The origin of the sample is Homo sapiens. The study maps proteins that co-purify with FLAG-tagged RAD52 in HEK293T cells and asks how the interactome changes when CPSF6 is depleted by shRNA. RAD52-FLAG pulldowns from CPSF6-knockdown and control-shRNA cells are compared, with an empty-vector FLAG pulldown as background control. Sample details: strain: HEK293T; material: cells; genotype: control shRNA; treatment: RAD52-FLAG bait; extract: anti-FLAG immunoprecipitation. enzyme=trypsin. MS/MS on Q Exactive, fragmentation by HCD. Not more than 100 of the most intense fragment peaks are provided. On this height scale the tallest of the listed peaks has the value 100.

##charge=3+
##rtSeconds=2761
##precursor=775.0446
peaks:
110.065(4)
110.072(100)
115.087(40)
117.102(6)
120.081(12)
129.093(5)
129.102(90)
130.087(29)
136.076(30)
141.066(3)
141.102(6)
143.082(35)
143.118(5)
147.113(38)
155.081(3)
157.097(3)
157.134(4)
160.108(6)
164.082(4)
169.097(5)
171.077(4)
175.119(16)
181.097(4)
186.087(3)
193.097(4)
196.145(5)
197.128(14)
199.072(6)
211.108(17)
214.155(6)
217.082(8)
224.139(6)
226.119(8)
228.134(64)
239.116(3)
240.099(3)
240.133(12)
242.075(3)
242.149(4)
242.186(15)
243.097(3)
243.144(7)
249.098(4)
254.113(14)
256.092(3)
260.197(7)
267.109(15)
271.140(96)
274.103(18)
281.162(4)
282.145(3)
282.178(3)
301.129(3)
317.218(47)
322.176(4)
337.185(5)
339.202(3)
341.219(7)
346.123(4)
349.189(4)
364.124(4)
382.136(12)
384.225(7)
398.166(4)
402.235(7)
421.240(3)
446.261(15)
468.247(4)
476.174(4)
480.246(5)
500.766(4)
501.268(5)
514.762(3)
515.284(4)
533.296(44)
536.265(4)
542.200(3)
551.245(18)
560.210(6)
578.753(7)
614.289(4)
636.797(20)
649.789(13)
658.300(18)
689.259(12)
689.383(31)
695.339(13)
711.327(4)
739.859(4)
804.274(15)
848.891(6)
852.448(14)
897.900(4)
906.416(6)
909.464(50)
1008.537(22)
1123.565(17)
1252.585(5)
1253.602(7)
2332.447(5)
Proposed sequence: [Carbamyl]-VQLKDGSYHEDVGYGVSEGLK
Chance of being right: 0.80
Other contenders: VQLK[Carbamyl]DGSYHEDVGYGVSEGLK (confidence 0.05)
From protein: DNA repair protein RAD52 homolog (RAD52, P43351); Protein positions: 113-133; Species: Homo sapiens; Measured neutral mass: 2322.112 Da
Peak assignments under the best match: 110.072 = immonium H; 271.140 = b_2; 129.102 = y_1-H2O; 909.464 = y_9; 317.218 = y_3; 533.296 = y_5; 115.087 = a_1; 147.113 = y_1; 143.082 = b_1; 689.383 = y_7; 136.076 = immonium Y; 130.087 = y_1-NH3; 1008.537 = y_10; 274.103 = int SEG; 658.300 = b_11++; 1123.565 = y_11; 446.261 = y_4; 267.109 = int HE; 242.186 = y_2-H2O; 254.113 = b_2-NH3; 852.448 = y_8; 649.789 = b_11-NH3++; 695.339 = y_13++; 382.136 = int HED; 217.082 = int SE; 260.197 = y_2; 384.225 = b_3; 243.144 = a_2; 214.155 = int QL-CO; 906.416 = y_17++; 848.891 = y_16++; 199.072 = int SE-H2O; 515.284 = y_5-H2O; 242.149 = int QL; 897.900 = y_17-NH3++; 536.265 = b_9++; 249.098 = int HE-H2O; 364.124 = int HED-H2O; 301.129 = int YH; 239.116 = int HE-CO; 157.097 = int VG; 256.092 = int SEG-H2O